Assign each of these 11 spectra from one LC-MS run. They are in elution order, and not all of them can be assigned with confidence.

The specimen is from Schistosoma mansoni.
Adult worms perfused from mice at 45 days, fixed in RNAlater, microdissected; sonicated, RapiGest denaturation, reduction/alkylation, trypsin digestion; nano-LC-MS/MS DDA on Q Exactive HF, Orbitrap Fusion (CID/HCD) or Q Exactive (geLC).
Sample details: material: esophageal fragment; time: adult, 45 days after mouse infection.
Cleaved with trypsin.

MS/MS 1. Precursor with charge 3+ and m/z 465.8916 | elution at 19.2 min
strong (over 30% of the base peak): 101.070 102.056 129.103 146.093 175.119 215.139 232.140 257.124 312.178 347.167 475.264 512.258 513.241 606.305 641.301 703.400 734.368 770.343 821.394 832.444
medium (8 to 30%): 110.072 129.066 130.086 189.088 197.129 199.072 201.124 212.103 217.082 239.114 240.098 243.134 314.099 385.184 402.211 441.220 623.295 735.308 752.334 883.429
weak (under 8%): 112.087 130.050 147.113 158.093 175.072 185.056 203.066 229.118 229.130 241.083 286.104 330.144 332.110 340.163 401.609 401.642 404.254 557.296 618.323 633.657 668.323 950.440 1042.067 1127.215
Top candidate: [+57.0215]-AQQQIEEAEHR
Posterior probability: 0.85
Next best: other [0.15]
Formula: C56H90N20O22 | Explained intensity: 52%
Fragment matches: 101.070 = a1, 102.056 = imm E, 110.072 = imm H, 112.087 = imm R-NH3, 129.066 = b1, 158.093 = y1-NH3, 175.119 = y1, 215.139 = internal IE-CO, 229.130 = a2, 239.114 = b2-H2O, 240.098 = b2-NH3, 243.134 = internal IE, 257.124 = b2, 312.178 = y2, 385.184 = b3, 441.220 = y3, 512.258 = y4, 513.241 = b4, 623.295 = y5-H2O, 641.301 = y5, 752.334 = y6-H2O, 770.343 = y6, 883.429 = y7

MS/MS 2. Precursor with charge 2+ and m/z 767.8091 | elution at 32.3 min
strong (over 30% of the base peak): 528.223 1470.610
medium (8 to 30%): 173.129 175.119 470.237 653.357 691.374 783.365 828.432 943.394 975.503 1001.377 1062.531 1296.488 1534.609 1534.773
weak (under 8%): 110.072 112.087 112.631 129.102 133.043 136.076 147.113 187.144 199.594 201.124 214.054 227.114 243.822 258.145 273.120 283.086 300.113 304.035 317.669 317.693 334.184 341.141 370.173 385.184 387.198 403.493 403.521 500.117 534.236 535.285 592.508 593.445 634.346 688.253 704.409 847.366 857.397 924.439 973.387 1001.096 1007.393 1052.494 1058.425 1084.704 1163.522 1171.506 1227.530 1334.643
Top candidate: C[+39.9949]RIDC[+57.0215]PSEM[+15.9949]PDR
Posterior probability: 0.75
Next best: other [0.25]
Fragment matches: 112.087 = imm R-NH3, 133.043 = imm C(cam), 175.119 = y1, 273.120 = y2-NH3, 283.086 = b2-NH3, 300.113 = b2, 370.173 = y3-NH3, 387.198 = y3, 470.237 = y4-CH4SO, 528.223 = b4, 534.236 = y4, 688.253 = b5, 783.365 = y7-CH4SO, 847.366 = y7, 943.394 = y8-CH4SO, 973.387 = a8, 1001.377 = b8, 1007.393 = y8, 1058.425 = y9-CH4SO, 1171.506 = y10-CH4SO, 1534.609 = parent

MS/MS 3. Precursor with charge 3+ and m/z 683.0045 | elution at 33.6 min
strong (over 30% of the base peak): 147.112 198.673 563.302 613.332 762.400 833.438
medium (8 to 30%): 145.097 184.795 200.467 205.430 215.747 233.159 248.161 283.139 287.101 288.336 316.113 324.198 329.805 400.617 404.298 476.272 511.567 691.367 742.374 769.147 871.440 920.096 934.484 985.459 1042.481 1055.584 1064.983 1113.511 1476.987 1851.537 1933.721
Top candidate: VDRLEEQDGATAAQSDLTK
Posterior probability: 0.99
Formula: C83H139N25O35 | Explained intensity: 44% | Cleavage: one end was not made by the enzyme
Fragment matches: 147.112 = y1, 248.161 = y2, 476.272 = y4, 563.302 = y5, 613.332 = b5, 691.367 = y6, 742.374 = b6, 762.400 = y7, 833.438 = y8, 934.484 = y9, 985.459 = b8, 1042.481 = b9, 1113.511 = b10

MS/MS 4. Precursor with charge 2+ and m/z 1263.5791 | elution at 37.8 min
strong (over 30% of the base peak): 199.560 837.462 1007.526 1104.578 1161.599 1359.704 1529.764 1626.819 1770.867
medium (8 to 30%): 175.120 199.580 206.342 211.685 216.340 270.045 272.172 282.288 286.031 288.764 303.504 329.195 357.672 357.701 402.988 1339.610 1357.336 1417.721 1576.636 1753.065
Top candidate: GPNGDEGESGPP[+15.9949]GPTGPP[+15.9949]GPP[+15.9949]GLQGPR
Posterior probability: 0.35
Next best: other [0.65]
Fragment matches: 175.120 = y1, 272.172 = y2, 329.195 = y3, 837.462 = y8, 1007.526 = y10, 1104.578 = y11, 1161.599 = y12, 1359.704 = y14, 1529.764 = y16, 1626.819 = y17, 1770.867 = y19

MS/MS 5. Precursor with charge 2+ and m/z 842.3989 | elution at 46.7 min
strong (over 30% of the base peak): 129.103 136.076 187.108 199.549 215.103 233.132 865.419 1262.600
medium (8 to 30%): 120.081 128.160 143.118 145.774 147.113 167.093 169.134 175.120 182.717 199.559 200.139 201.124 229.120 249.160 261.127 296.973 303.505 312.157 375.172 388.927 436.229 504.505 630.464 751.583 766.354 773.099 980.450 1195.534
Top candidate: M[+15.9949]INLNTDVSQDNFR as its M+1 isotope
Posterior probability: 0.99
Formula: C69H111N21O26S | Explained intensity: 31% | Source protein: Elongator complex protein 2 (A0A3Q0KFS0) | Position in protein: 69-82
Fragment matches: 120.081 = imm F, 175.120 = y1, 233.132 = a2, 261.127 = b2, 375.172 = b3, 436.229 = y3, 766.354 = y6, 865.419 = y7, 980.450 = y8, 1195.534 = y10

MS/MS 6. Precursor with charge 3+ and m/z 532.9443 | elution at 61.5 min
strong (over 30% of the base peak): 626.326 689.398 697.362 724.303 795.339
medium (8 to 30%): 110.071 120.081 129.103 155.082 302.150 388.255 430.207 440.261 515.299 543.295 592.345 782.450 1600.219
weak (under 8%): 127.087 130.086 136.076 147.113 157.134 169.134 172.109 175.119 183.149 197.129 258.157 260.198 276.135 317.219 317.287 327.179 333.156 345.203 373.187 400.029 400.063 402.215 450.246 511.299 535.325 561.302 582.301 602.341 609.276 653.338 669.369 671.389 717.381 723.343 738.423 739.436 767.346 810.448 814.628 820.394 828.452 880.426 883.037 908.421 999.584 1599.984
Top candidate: RTS[+79.9663]LADAIPGFAGLK
Posterior probability: 0.95
Formula: C68H114N19O23P | Explained intensity: 78%
Fragment matches: 120.081 = imm F, 127.087 = internal PG-CO, 129.103 = y1-H2O, 130.086 = y1-NH3, 147.113 = y1, 155.082 = internal PG, 258.157 = b2, 260.198 = y2, 276.135 = internal GFA, 302.150 = internal PGF, 317.219 = y3, 327.179 = b3-H3PO4, 333.156 = internal GFAG, 345.203 = y7(2+), 373.187 = internal PGFA, 388.255 = y4, 430.207 = internal PGFAG, 440.261 = b4-H3PO4, 511.299 = b5-H3PO4, 535.325 = y5, 543.295 = internal PGFAGL, 592.345 = y6, 609.276 = b5, 626.326 = b6-H3PO4, 689.398 = y7, 697.362 = b7-H3PO4, 724.303 = b6, 767.346 = a7, 795.339 = b7, 810.448 = b8-H3PO4, 880.426 = a8, 908.421 = b8

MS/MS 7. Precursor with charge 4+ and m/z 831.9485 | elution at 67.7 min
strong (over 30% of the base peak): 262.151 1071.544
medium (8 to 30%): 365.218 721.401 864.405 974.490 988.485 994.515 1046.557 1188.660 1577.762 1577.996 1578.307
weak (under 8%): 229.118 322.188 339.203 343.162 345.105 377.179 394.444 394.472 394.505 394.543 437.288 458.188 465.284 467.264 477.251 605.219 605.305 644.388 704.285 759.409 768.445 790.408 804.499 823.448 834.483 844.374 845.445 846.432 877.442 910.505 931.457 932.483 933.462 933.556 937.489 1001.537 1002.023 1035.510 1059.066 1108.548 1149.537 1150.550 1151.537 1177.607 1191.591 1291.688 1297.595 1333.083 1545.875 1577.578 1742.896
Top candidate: ALHVTQALVDQNPLQQAIAQLPPSASSEAVAR as its M+1 isotope
Posterior probability: 0.40
Next best: ALHVTQALVDQ[+0.9840]NPLQQAIAQLPPSASSEAVAR [0.25]; ALHVTQALVDQN[+0.9840]PLQQAIAQLPPSASSEAVAR [0.25]; other [0.10]
Source protein: Mitochondrial proton/calcium exchanger protein (A0A5K4F3M2) | Position in protein: 397-428
Fragment matches for the first candidate: 322.188 = b3, 339.203 = internal PLQ, 343.162 = internal VDQ, 467.264 = internal PLQQ, 721.401 = b7, 790.408 = y8, 834.483 = b8, 877.442 = y9, 933.556 = b9, 974.490 = y10, 1071.544 = y11

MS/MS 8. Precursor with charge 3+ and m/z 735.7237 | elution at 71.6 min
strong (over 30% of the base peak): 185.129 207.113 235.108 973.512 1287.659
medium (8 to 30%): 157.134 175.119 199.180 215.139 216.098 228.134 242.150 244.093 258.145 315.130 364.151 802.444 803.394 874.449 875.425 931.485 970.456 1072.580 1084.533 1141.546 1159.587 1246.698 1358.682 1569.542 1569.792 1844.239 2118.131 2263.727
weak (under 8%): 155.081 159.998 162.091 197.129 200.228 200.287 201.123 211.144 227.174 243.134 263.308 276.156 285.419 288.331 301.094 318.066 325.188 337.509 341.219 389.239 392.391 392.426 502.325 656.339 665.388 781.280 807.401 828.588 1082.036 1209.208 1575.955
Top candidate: SFEIVQITSQVVAGTN[+0.9840]HFVK
Posterior probability: 0.75
Next best: other [0.25]
Fragment matches: 197.129 = y3(2+), 207.113 = a2, 228.134 = internal VAG, 235.108 = b2, 341.219 = internal IVQ, 364.151 = b3, 803.394 = y7, 874.449 = y8, 973.512 = y9, 1072.580 = y10, 1287.659 = y12, 2118.131 = y19

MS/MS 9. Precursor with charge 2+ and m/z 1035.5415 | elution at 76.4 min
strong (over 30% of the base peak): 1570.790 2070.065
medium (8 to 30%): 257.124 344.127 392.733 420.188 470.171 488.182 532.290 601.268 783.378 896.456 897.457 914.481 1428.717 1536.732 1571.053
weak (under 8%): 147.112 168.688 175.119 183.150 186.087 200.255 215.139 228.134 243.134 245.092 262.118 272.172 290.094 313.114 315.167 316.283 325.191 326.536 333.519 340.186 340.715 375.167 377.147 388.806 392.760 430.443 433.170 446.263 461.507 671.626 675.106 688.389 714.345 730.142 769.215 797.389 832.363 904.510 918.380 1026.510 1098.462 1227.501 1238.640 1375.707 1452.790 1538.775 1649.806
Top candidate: C[+39.9949]ISSGLLTVLEPERPYPR
Posterior probability: 0.70
Next best: other [0.30]
Fragment matches: 175.119 = y1, 272.172 = y2, 340.186 = internal LEP, 344.127 = b3, 470.171 = b5-H2O, 488.182 = b5, 532.290 = y4, 601.268 = b6, 688.389 = y5, 714.345 = b7, 797.389 = b8-H2O, 896.456 = b9-H2O, 897.457 = y7-NH3, 1026.510 = y8-NH3, 1238.640 = y10-NH3, 1452.790 = y12-NH3, 1538.775 = b14, 2070.065 = parent

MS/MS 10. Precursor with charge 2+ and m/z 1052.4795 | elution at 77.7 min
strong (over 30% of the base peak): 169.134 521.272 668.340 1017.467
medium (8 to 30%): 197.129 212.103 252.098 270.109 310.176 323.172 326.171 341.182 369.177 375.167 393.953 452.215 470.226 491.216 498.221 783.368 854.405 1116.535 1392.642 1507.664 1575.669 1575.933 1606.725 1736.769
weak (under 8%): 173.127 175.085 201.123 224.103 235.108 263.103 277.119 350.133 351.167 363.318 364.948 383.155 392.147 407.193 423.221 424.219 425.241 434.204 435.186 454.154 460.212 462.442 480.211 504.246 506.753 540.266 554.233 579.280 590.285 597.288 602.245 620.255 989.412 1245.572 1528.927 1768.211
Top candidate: N[+0.9840]GPVEVDFEVYADFPNYK
Posterior probability: 0.98
Formula: C98H134N20O32 | Explained intensity: 77% | Source protein: Cathepsin B-like cysteine proteinase (cb2, Q95PM1) | Position in protein: 259-276
Fragment matches: 169.134 = internal PV-CO, 197.129 = internal PV, 212.103 = internal PN, 235.108 = internal YA, 252.098 = b3-H2O, 263.103 = internal DF, 270.109 = b3, 277.119 = internal FE, 310.176 = y2, 326.171 = internal PVE, 341.182 = a4, 350.133 = internal YAD, 351.167 = b4-H2O, 369.177 = b4, 375.167 = internal PNY, 392.147 = internal DFE, 407.193 = y3-NH3, 424.219 = y3, 425.241 = internal PVEV, 470.226 = a5, 480.211 = b5-H2O, 491.216 = internal EVDF, 498.221 = b5, 504.246 = y4-NH3, 521.272 = y4, 540.266 = internal PVEVD, 579.280 = b6-H2O, 597.288 = b6, 668.340 = y5, 783.368 = y6, 854.405 = y7, 1017.467 = y8, 1116.535 = y9, 1245.572 = y10, 1392.642 = y11, 1507.664 = y12

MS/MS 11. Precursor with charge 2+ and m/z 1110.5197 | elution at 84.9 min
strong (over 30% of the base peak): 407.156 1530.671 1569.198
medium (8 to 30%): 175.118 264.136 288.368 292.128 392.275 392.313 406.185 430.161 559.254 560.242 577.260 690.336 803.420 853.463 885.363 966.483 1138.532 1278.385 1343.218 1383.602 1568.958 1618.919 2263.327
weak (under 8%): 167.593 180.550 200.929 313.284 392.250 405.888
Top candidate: [+57.0215]-SFDLGIFNMGDYINAVC[+57.0215]AR
Posterior probability: 0.60
Next best: other [0.40]
Fragment matches: 175.118 = y1, 264.136 = a2, 292.128 = b2, 406.185 = y3, 407.156 = b3, 559.254 = b5-H2O, 577.260 = b5, 690.336 = b6, 803.420 = y7, 966.483 = y8, 1138.532 = y10, 1383.602 = y12, 1530.671 = b13